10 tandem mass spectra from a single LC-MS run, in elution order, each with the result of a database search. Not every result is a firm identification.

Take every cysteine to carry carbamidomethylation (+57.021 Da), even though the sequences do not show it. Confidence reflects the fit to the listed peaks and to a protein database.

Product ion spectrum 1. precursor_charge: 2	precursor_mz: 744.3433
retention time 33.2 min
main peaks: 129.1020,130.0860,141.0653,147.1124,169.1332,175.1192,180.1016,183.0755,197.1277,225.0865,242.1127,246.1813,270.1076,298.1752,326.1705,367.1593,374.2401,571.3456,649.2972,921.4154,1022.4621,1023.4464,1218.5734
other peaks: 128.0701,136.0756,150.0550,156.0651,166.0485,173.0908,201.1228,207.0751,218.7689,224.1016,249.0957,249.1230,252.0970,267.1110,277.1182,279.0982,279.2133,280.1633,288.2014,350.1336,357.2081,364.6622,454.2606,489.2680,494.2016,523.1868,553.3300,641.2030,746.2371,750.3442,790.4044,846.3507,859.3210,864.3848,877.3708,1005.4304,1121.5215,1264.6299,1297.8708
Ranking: {"[+26.0157]-ENPVTGNTCDNIK": "90%"}
Intensity explained: 63% | Protein: Outer membrane protein A (ompA, B4EVD6) | Measured neutral mass: 1486.672 Da | Stretches of unproven order: N11-I12
Ion assignments: {"a1": 128.0701, "y1-H2O": 129.1020, "y1-NH3": 130.0860, "y1": 147.1124, "b1": 156.0651, "int. PV-CO": 169.1332, "int. PV": 197.1277, "int. VT": 201.1228, "a2": 242.1127, "b2-H2O": 252.0970, "b2": 270.1076, "int. PVT-H2O": 280.1633, "int. PVT": 298.1752, "b3-NH3": 350.1336, "y3-NH3": 357.2081, "b3": 367.1593, "y3": 374.2401, "y4": 489.2680, "y5": 649.2972, "y6": 750.3442, "y7": 864.3848, "y8": 921.4154, "y9-NH3": 1005.4304, "y9": 1022.4621, "y10": 1121.5215, "y11": 1218.5734}

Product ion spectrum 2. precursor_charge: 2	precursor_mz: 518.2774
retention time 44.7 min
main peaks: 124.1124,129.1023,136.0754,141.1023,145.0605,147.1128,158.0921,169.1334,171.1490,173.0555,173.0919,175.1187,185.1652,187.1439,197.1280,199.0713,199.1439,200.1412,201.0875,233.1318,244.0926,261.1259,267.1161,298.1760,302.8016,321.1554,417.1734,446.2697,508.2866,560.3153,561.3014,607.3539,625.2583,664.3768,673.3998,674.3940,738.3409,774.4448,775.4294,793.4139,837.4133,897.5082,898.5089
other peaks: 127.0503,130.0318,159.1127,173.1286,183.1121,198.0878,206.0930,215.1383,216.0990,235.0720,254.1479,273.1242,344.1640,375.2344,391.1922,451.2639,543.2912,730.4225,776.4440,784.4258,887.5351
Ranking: {"M[+15.9949]LTIN[+0.9840]ATVR": "60%", "M[+15.9949]LTINATVR selected as M+1": "30%"}
Protein: Large ribosomal subunit protein bL25 (rplY, B4ET93) | Measured neutral mass: 1034.540 Da
Ion assignments, assuming the first: {"y1-NH3": 158.0921, "y1": 175.1187, "b2-CH4SO": 197.1280, "a2": 233.1318, "b2": 261.1259, "b3-CH4SO": 298.1760, "b3-H2O": 344.1640, "y3": 375.2344, "y4": 446.2697, "y5-H2O": 543.2912, "y5": 561.3014, "y7": 775.4294}

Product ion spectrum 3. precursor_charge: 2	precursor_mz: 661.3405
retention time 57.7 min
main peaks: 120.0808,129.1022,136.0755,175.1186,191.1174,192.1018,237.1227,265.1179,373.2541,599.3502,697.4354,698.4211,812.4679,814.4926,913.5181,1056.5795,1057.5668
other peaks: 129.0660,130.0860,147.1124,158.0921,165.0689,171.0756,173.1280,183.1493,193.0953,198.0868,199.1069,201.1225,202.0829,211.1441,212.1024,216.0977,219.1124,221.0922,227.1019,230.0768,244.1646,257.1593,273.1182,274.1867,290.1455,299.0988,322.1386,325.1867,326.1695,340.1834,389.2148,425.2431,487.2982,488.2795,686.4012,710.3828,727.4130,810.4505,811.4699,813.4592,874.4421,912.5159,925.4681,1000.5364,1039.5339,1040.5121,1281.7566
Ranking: {"TYGSTNPIN[+0.9840]VVR": "65%", "TYGSTN[+0.9840]PINVVR": "30%"}
Protein: Small ribosomal subunit protein uS5 (rpsE, B4F1K1) | Measured neutral mass: 1320.666 Da
Ion assignments, assuming the first: {"Imm-Y": 136.0755, "y1-NH3": 158.0921, "y1": 175.1186, "int. PI-CO": 183.1493, "int. YG-CO": 193.0953, "int. TN-H2O": 198.0868, "int. PI": 211.1441, "int. NP": 212.1024, "int. TN": 216.0977, "int. YG": 221.0922, "a2": 237.1227, "y2-NH3": 257.1593, "b2": 265.1179, "y2": 274.1867, "b3": 322.1386, "int. NPI": 325.1867, "int. PIN[+0.9840]": 326.1695, "y3": 373.2541, "y4": 488.2795, "y6": 698.4211, "y7": 812.4679, "y8": 913.5181, "y9": 1000.5364, "y10-H2O": 1039.5339, "y10": 1057.5668}

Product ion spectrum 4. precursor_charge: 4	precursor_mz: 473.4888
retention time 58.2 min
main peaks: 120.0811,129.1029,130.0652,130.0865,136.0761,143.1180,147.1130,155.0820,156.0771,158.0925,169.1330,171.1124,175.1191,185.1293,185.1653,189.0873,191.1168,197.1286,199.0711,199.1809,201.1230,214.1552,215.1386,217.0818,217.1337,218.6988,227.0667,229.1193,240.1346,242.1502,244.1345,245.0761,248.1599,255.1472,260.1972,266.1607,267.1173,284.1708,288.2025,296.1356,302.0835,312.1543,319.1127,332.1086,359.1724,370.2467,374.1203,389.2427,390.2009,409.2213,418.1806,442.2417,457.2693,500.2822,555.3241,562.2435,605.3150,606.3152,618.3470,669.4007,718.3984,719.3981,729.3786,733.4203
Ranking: {"KQLSEDPFNNYLSAHK": "90%"}
Intensity explained: 38% | Protein: 30S ribosomal protein S1 (rpsA, B4ET27) | Measured neutral mass: 1889.926 Da | Stretches of unproven order: K1-L3, E5-N10, S13-A14
Ion assignments: {"b2-H2O^2": 120.0811, "y1-H2O": 129.1029, "y1-NH3": 130.0865, "Imm-Y": 136.0761, "y1": 147.1130, "y6^3": 240.1346, "y2-H2O": 266.1607, "y2": 284.1708, "int. SAH": 296.1356, "int. SED": 332.1086, "int. PFN": 359.1724, "b3": 370.2467, "int. LSAH": 409.2213, "y4": 442.2417, "b4": 457.2693, "y5": 555.3241, "y6": 718.3984}

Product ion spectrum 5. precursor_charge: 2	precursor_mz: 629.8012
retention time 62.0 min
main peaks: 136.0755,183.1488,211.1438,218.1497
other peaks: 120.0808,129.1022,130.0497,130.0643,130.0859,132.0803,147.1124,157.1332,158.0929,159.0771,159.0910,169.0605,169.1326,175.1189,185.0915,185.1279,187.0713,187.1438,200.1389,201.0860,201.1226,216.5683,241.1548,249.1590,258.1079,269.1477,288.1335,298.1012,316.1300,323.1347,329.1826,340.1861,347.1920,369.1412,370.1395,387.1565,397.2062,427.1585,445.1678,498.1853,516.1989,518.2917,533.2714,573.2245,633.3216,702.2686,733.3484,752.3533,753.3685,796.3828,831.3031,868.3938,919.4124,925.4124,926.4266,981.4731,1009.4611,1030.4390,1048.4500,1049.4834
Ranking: {"[+26.0157]-ALEGEAEWEAK": "85%", "something unlisted": "15%"}
Intensity explained: 64% | Protein: Elongation factor Tu (tufB, B4F1I0) | Measured neutral mass: 1257.588 Da | Stretches of unproven order: A1-L2, A6-E7
Ion assignments: {"y1-H2O": 129.1022, "y1-NH3": 130.0859, "y1": 147.1124, "int. EG-CO": 159.0771, "Imm-W": 159.0910, "int. EG-H2O": 169.0605, "a2": 183.1488, "int. EG": 187.0713, "y2-H2O": 200.1389, "int. EA": 201.0860, "y2-NH3": 201.1226, "b2": 211.1438, "y2": 218.1497, "int. GEA": 258.1079, "int. EW-CO": 288.1335, "int. EW": 316.1300, "y3-H2O": 329.1826, "b3": 340.1861, "y3": 347.1920, "b4": 397.2062, "int. EWE-H2O": 427.1585, "int. EWE": 445.1678, "y4": 533.2714, "y6": 733.3484, "y8": 919.4124, "y9-H2O": 1030.4390, "y9": 1048.4500}

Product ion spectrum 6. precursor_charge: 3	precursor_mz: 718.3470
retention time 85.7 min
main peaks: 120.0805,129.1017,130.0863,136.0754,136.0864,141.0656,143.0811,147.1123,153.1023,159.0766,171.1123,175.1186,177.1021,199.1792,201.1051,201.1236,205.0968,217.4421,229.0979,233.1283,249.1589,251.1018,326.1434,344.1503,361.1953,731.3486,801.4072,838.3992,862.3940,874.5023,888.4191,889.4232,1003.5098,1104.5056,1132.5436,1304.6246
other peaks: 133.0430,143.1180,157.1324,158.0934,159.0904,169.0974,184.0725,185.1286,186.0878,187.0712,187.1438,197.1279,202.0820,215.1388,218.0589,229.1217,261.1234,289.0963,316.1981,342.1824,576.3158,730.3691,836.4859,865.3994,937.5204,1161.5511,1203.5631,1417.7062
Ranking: {"AANSYPMLTAEEEKELAER selected as M+1": "99%"}
Intensity explained: 26% | Measured neutral mass: 2152.019 Da (M+1 peak) | Stretches of unproven order: N3-S4, Y5-M7, E12-L16, A17-E18
Ion assignments: {"Imm-Y": 136.0754, "b2": 143.0811, "y1-NH3": 158.0934, "y1": 175.1186, "b4-H2O": 326.1434, "int. PML": 342.1824, "b4": 344.1503, "b16^2": 889.4232, "y8": 1003.5098, "y9": 1132.5436, "y10": 1203.5631, "y11": 1304.6246, "y12": 1417.7062}

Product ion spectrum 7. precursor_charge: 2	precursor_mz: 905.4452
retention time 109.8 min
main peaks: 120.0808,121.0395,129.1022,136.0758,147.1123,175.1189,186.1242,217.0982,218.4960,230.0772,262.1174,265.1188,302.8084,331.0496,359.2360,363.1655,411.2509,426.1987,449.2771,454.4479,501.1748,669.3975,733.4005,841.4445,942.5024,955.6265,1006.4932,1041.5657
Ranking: {"FNTN[+0.9840]GGIVTGDGM[+15.9949]GIALR": "60%", "something unlisted": "40%"}
Measured neutral mass: 1808.876 Da
Ion assignments: {"Imm-F": 120.0808, "y1": 175.1189, "int. N[+0.9840]GG": 230.0772, "b2": 262.1174, "y3": 359.2360, "b3": 363.1655, "y7-CH4SO": 669.3975, "y7": 733.4005, "y9-CH4SO": 841.4445, "y10-CH4SO": 942.5024, "y10": 1006.4932, "y11-CH4SO": 1041.5657}

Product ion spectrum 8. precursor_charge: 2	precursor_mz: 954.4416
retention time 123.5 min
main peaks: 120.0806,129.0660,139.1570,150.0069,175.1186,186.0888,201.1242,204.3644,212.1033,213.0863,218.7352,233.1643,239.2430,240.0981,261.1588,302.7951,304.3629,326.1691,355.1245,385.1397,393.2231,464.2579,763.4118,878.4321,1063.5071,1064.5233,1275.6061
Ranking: {"FIEQDPDGQN[+0.9840]GLEAAFR": "99%"}
Intensity explained: 66% | Protein: DNA-directed RNA polymerase subunit beta (rpoB, B4EYU9) | Measured neutral mass: 1906.869 Da | Stretches of unproven order: F1-I2, E3-D5, P6-D7, G8-Q9, G11-E13, A15-F16
Ion assignments: {"Imm-F": 120.0806, "y1": 175.1186, "int. DP": 213.0863, "a2": 233.1643, "b2": 261.1588, "y3": 393.2231, "y4": 464.2579, "y7": 763.4118, "y8": 878.4321, "y10": 1063.5071, "y12": 1275.6061}

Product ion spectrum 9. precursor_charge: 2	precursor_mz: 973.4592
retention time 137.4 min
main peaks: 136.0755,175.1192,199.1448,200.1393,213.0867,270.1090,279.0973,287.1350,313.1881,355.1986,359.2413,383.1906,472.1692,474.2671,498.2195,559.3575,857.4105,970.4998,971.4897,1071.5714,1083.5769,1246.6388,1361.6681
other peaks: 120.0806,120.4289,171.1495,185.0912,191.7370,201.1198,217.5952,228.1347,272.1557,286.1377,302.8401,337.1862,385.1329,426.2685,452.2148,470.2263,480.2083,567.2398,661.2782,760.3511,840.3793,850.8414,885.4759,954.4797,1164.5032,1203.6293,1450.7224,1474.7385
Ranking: {"SDPDGIDYIIPGNDDAIR": "99%"}
Intensity explained: 64% | Protein: Small ribosomal subunit protein uS2 (rpsB, B4F2D3) | Measured neutral mass: 1944.904 Da | Stretches of unproven order: S1-G5, G12-D14, A16-I17
Ion assignments: {"Imm-Y": 136.0755, "y1": 175.1192, "int. DP-CO": 185.0912, "int. DP": 213.0867, "int. PDG": 270.1090, "int. DY": 279.0973, "int. DGI": 286.1377, "y3": 359.2413, "int. PDGI": 383.1906, "int. DPDG": 385.1329, "b5": 472.1692, "y4": 474.2671, "int. PDGID": 498.2195, "b6-H2O": 567.2398, "int. PDGIDY": 661.2782, "y7": 760.3511, "y8-NH3": 840.3793, "y8": 857.4105, "y9": 970.4998, "y10": 1083.5769, "y11": 1246.6388, "y12": 1361.6681, "y13": 1474.7385}

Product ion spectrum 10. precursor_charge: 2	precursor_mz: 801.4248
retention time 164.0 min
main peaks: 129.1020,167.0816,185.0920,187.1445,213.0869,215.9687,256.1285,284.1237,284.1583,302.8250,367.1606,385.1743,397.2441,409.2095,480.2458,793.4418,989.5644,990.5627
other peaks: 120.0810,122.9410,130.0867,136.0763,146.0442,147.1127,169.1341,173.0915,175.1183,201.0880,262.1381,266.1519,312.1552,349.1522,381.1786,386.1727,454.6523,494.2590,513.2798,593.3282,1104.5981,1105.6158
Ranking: {"[+26.0157]-DAATIDPVSLIAFDK": "90%"}
Intensity explained: 75% | Protein: Large ribosomal subunit protein uL4 (rplD, B4F1I5) | Measured neutral mass: 1600.835 Da | Stretches of unproven order: D1-A2, P7-V8, S9-L10
Ion assignments: {"Imm-F": 120.0810, "y1-H2O": 129.1020, "y1-NH3": 130.0867, "y1": 147.1127, "int. AT": 173.0915, "a2": 185.0920, "b2": 213.0869, "a3": 256.1285, "y2": 262.1381, "int. PVS-H2O": 266.1519, "b3": 284.1237, "int. PVS": 284.1583, "int. DPV": 312.1552, "b4-H2O": 367.1606, "b4": 385.1743, "int. PVSL": 397.2441, "y3": 409.2095, "y4": 480.2458, "y5": 593.3282, "y7": 793.4418, "y9": 989.5644, "y9 M+1": 990.5627, "y10": 1104.5981}

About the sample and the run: Organisms in this study: Candida albicans and Proteus mirabilis HI4320. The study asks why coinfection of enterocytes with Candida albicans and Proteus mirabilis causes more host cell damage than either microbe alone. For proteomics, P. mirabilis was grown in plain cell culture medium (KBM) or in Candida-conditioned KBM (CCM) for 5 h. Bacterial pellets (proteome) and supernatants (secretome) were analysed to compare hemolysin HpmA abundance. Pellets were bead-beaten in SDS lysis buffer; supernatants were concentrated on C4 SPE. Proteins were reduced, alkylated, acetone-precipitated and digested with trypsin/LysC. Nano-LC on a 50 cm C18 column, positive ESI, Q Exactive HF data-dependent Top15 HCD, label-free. Conditions of this sample: strain: HI4320; medium: KBM cell culture medium; treatment: none (unconditioned medium); time: 5 h. Protein cleavage by trypsin. Spectra from Q Exactive HF.